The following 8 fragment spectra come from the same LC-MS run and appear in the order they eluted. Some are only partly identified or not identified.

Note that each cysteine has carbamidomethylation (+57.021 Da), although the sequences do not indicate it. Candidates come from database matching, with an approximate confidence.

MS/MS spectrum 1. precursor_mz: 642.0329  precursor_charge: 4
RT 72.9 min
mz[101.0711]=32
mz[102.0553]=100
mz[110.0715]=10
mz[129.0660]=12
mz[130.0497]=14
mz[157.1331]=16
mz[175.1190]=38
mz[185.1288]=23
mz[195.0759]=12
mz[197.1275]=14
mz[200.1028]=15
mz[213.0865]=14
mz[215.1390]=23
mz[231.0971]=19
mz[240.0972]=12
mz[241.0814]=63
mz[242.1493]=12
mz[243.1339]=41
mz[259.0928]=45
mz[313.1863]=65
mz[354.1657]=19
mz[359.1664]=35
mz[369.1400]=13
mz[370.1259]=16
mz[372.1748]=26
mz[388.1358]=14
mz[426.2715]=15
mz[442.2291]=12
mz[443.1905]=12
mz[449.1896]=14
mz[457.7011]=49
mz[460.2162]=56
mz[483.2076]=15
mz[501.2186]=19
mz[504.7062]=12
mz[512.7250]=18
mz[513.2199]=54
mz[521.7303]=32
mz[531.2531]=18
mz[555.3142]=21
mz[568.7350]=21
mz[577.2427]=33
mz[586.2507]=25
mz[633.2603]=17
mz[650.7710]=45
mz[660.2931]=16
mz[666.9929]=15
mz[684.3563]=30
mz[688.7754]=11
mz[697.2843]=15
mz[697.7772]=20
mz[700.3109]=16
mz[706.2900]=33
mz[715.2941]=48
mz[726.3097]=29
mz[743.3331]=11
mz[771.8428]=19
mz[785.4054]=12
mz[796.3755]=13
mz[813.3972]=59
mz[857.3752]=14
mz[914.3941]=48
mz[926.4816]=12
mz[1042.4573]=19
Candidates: unidentified
Measured neutral mass: 2564.102 Da

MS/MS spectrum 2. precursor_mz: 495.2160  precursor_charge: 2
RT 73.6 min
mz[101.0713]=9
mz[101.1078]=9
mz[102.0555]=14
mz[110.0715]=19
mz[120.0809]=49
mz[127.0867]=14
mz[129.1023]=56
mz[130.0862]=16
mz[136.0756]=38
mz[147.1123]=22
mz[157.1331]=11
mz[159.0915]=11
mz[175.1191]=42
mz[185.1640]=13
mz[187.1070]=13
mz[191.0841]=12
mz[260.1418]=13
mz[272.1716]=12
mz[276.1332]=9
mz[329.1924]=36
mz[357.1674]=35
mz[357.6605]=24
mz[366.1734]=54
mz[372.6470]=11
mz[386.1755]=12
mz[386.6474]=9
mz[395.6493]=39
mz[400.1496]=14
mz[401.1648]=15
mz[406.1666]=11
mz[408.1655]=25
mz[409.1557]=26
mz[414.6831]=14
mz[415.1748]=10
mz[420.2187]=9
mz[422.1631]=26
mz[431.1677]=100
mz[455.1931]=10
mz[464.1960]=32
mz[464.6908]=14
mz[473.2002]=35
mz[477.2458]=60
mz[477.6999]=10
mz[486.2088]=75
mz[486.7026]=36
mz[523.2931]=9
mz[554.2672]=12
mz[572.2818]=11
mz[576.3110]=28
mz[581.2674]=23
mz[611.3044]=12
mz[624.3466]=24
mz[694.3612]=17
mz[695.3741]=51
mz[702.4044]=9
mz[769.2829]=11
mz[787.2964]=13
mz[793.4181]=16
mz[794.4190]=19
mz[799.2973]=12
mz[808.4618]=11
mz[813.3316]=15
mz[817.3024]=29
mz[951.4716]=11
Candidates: unknown
Measured neutral mass: 988.417 Da

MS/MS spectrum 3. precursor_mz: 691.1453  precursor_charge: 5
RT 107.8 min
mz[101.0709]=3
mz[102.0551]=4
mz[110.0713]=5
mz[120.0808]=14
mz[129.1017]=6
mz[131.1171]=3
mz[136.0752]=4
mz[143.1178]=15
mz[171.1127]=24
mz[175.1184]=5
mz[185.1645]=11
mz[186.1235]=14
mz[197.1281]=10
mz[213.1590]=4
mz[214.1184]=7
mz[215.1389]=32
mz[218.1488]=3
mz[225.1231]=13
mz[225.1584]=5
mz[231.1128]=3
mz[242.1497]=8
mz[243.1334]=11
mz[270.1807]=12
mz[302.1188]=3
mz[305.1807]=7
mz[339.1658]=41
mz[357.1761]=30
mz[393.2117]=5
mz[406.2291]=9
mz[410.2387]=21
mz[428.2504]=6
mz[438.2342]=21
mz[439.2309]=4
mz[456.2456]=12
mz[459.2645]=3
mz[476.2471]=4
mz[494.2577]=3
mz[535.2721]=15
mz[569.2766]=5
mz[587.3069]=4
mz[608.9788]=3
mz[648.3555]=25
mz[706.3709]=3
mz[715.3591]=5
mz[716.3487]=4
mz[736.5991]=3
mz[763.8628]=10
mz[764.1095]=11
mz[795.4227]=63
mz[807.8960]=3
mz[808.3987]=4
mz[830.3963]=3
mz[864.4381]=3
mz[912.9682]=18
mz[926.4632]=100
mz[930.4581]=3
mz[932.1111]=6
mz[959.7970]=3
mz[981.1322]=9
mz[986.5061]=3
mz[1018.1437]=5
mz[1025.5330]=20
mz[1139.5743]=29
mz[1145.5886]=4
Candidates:
#1 VAVIQFSEDSKM[Oxidation]EFPLNAHFSKDEVQNAVR (probable, 90%)
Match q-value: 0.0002 | Measured neutral mass: 3450.690 Da
Identified fragments: {"imm Q": 101.0709, "imm E": 102.0551, "imm H": 110.0713, "imm F": 120.0808, "a2": 143.1178, "b2": 171.1127, "y1": 175.1184, "b3": 270.1807, "y4": 459.2645, "y16³⁺": 608.9788, "y12²⁺": 715.3591, "y14²⁺": 807.8960, "y14²⁺ 13C": 808.3987, "y15²⁺": 864.4381, "y16²⁺": 912.9682, "y8": 930.4581, "y24³⁺": 932.1111, "y25³⁺": 981.1322, "y17²⁺": 986.5061, "y10": 1145.5886}

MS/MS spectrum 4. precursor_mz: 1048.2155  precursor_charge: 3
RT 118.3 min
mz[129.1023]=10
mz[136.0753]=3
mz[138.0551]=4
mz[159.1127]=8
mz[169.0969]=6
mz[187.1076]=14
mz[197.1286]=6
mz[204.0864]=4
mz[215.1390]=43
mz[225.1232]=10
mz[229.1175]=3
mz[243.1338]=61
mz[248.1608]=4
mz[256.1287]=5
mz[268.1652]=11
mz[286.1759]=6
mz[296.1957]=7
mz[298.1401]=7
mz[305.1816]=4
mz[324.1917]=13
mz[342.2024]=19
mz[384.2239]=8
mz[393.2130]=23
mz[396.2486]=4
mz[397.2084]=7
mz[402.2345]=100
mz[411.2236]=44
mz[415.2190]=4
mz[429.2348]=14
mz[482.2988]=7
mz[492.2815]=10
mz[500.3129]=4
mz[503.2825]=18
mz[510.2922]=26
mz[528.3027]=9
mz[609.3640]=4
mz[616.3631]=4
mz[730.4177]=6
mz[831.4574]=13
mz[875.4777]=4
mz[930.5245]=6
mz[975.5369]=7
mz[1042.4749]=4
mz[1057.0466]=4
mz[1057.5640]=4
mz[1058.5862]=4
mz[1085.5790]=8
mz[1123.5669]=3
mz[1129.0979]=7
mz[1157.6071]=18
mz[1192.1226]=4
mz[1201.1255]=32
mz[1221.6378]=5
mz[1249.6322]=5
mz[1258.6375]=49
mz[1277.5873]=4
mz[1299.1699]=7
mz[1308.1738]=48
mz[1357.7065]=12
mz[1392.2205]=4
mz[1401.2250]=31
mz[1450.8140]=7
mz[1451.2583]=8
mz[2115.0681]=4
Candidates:
#1 ELVSVVDSGSGYTVTRLSAYQVTNLTPGTK (confident, 99%)
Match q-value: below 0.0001 | Measured neutral mass: 3141.625 Da
Identified fragments: {"y1-H2O": 129.1023, "imm Y": 136.0753, "internal VS-CO": 159.1127, "internal VS-H2O": 169.0969, "internal VS": 187.1076, "a2": 215.1390, "b2-H2O": 225.1232, "b2": 243.1338, "y2": 248.1608, "internal TPG": 256.1287, "internal VSV-H2O": 268.1652, "internal VSV": 286.1759, "y3": 305.1816, "b3-H2O": 324.1917, "b3": 342.2024, "y4-H2O": 384.2239, "y4": 402.2345, "b4-H2O": 411.2236, "b4": 429.2348, "y5": 503.2825, "b5-H2O": 510.2922, "b5": 528.3027, "b6-H2O": 609.3640, "y6": 616.3631, "y8": 831.4574, "y16²⁺": 875.4777, "y9": 930.5245, "y18²⁺": 975.5369, "y10": 1058.5862, "y20²⁺": 1085.5790, "y21²⁺": 1129.0979, "y22²⁺": 1157.6071, "y23-H2O²⁺": 1192.1226, "y23²⁺": 1201.1255, "y11": 1221.6378, "y24-H2O²⁺": 1249.6322, "y24²⁺": 1258.6375, "y25-H2O²⁺": 1299.1699, "y25²⁺": 1308.1738, "y26²⁺": 1357.7065, "y27-H2O²⁺": 1392.2205, "y27²⁺": 1401.2250}

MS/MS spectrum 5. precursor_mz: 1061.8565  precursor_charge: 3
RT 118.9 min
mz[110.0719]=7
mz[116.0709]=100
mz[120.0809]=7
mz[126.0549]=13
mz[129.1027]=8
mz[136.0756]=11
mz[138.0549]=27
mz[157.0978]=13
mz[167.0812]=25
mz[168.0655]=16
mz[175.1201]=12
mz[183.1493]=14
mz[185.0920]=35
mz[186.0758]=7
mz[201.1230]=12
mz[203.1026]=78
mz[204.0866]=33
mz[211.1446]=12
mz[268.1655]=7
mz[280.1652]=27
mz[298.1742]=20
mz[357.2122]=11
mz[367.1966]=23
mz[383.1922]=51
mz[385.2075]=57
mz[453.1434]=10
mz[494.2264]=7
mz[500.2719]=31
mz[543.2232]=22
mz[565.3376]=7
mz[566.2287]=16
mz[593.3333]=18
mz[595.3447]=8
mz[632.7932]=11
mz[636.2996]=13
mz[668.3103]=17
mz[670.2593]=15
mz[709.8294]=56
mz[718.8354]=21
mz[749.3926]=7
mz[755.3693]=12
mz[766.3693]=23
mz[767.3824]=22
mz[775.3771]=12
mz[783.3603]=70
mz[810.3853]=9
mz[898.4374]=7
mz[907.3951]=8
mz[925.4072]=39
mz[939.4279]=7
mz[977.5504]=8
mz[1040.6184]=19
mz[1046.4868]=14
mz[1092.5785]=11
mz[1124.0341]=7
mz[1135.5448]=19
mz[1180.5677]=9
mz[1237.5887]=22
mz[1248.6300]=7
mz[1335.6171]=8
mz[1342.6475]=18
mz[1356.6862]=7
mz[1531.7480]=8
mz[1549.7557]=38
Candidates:
#1 YMTHHIPPSEAATLPVGCEPGLDPLPSLSP (probable, 90%)
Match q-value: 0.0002 | Measured neutral mass: 3182.548 Da
Identified fragments: {"imm H": 110.0719, "y1": 116.0709, "internal VG-CO": 129.1027, "imm Y": 136.0756, "internal VG": 157.0978, "internal IP-CO": 183.1493, "y2-H2O": 185.0920, "internal SL": 201.1230, "y2": 203.1026, "internal IP": 211.1446, "internal PGL": 268.1655, "y3-H2O": 298.1742, "internal AATL": 357.2122, "internal PGLD": 383.1922, "y4-H2O": 385.2075, "y5": 500.2719, "internal PVGCE": 543.2232, "internal PGLDPL": 593.3333, "y6-H2O": 595.3447, "b11²⁺": 632.7932, "b12²⁺": 668.3103, "b13-H2O²⁺": 709.8294, "b13²⁺": 718.8354, "a6": 755.3693, "b14-H2O²⁺": 766.3693, "b14²⁺": 775.3771, "b6": 783.3603, "b19²⁺": 1046.4868, "b23²⁺": 1237.5887, "b12": 1335.6171, "b25²⁺": 1342.6475, "b14-H2O": 1531.7480, "b14": 1549.7557}

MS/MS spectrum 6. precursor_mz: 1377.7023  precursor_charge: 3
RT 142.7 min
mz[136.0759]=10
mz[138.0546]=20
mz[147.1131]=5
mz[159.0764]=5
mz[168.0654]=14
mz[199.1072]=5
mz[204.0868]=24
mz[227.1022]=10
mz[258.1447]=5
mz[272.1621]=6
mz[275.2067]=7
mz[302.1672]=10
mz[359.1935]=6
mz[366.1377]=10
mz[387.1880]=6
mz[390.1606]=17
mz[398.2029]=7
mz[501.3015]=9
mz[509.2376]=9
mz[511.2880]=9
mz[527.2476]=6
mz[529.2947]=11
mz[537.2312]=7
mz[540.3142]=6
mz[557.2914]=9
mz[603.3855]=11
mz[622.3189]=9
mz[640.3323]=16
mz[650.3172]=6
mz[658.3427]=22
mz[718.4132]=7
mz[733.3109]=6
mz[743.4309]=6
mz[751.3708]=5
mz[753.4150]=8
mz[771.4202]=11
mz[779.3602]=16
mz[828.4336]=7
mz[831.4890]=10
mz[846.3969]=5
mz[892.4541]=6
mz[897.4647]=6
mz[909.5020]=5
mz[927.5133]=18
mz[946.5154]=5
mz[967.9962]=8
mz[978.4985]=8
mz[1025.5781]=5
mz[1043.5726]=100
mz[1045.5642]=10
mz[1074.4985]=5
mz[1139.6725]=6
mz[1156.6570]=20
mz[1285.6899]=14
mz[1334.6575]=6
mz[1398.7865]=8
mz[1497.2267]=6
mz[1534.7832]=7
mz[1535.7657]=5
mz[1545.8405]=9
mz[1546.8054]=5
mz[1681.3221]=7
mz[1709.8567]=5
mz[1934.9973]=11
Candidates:
#1 TGLSGLEIGVLVNNVGMSYEYPEYFLEIPDLDNTIKK (confident, 99%)
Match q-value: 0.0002 | Measured neutral mass: 4130.085 Da
Identified fragments: {"imm Y": 136.0759, "y1": 147.1131, "b2": 159.0764, "internal PE-CO": 199.1072, "internal PE": 227.1022, "internal GLS": 258.1447, "b3": 272.1621, "y2": 275.2067, "b4": 359.1935, "internal SGLE": 387.1880, "b5-H2O": 398.2029, "a6": 501.3015, "b6-H2O": 511.2880, "b6": 529.2947, "internal PEYF": 537.2312, "y5": 603.3855, "b7-H2O": 640.3323, "internal PEYFL": 650.3172, "b7": 658.3427, "y6": 718.4132, "a8": 743.4309, "b8-H2O": 753.4150, "b8": 771.4202, "internal PEYFLE": 779.3602, "b9": 828.4336, "y7": 831.4890, "b10-H2O": 909.5020, "b10": 927.5133, "y8": 946.5154, "y16²⁺": 967.9962, "y9-H2O": 1025.5781, "y9": 1043.5726, "b12": 1139.6725, "y10": 1156.6570, "y11": 1285.6899, "y12": 1398.7865, "y13": 1545.8405, "y16": 1934.9973}

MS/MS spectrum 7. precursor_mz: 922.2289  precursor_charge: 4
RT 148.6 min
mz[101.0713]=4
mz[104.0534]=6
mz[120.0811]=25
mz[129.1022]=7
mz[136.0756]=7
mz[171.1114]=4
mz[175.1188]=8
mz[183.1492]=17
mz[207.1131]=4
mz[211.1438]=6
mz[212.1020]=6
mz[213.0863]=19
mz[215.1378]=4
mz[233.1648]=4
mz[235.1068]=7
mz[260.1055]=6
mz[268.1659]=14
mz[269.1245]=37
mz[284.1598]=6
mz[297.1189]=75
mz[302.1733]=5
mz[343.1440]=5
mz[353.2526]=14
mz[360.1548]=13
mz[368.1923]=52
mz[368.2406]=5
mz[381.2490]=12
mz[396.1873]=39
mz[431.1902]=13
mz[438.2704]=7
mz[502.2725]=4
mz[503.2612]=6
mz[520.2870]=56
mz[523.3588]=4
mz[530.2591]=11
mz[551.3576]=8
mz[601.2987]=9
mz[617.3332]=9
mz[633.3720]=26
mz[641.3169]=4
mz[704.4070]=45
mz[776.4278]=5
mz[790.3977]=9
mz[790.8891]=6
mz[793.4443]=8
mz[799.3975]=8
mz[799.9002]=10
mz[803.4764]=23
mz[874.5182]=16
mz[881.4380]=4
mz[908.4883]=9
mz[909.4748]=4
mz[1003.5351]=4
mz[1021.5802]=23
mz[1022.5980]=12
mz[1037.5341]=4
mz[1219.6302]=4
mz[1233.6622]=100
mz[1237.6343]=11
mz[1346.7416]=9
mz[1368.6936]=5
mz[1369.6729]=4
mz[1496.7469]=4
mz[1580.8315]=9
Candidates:
#1 [Gln->pyro-Glu]-QGGAVPIGIGIGNADISEMQTISFIPDFAVAIPTFR (probable, 90%)
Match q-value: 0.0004 | Measured neutral mass: 3684.886 Da
Identified fragments: {"imm Q": 101.0713, "imm M": 104.0534, "imm F": 120.0811, "internal AV": 171.1114, "y1": 175.1188, "internal PI-CO": 183.1492, "internal SF-CO": 207.1131, "internal PI": 211.1438, "internal PD": 213.0863, "internal TI": 215.1378, "internal SF": 235.1068, "internal MQ": 260.1055, "internal AVP": 268.1659, "a4": 269.1245, "internal TIS-H2O": 284.1598, "b4": 297.1189, "internal TIS": 302.1733, "internal PDF": 360.1548, "a5": 368.1923, "internal AVPI": 381.2490, "b5": 396.1873, "internal PDFA": 431.1902, "internal PIGIG": 438.2704, "y4-H2O": 502.2725, "y4-NH3": 503.2612, "y4": 520.2870, "internal PDFAV": 530.2591, "internal PIGIGI": 551.3576, "internal PDFAVA": 601.2987, "y11²⁺": 617.3332, "y5": 633.3720, "y6": 704.4070, "b9": 776.4278, "y7": 803.4764, "y8": 874.5182, "y9": 1021.5802, "y11": 1233.6622, "y12": 1346.7416, "y14": 1580.8315}

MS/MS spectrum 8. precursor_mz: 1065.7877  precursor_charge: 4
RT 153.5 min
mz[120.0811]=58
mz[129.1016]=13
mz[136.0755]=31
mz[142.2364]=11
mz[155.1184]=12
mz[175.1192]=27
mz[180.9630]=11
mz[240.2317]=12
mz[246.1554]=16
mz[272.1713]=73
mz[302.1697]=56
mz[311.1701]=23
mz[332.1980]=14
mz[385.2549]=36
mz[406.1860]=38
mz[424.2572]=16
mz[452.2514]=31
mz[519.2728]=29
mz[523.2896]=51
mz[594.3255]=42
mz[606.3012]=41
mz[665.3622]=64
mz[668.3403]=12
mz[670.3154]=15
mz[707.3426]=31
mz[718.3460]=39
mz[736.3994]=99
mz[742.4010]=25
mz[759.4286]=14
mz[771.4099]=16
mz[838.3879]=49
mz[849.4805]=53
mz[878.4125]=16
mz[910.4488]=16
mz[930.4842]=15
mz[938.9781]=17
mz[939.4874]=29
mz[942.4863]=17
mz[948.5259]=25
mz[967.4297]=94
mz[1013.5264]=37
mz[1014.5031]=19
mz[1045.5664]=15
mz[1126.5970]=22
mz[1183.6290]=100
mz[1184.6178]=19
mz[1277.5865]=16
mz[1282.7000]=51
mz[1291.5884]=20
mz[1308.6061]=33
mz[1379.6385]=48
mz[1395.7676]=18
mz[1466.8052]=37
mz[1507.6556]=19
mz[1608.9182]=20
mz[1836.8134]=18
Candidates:
#1 IFASQASGFSDALTGLVQTLFLGVTDLQANQVEMTSLCAR (probable, 90%)
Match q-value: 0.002 | Measured neutral mass: 4259.122 Da
Identified fragments: {"imm F": 120.0811, "y1": 175.1192, "y2": 246.1554, "internal TSL": 302.1697, "b3": 332.1980, "y3": 406.1860, "y4": 519.2728, "y5": 606.3012, "y6": 707.3426, "y7": 838.3879, "y8": 967.4297, "y11-NH3": 1291.5884, "y11": 1308.6061, "y12": 1379.6385}

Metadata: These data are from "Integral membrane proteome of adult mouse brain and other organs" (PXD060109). Derived from Mus musculus. The sample was digested using trypsin.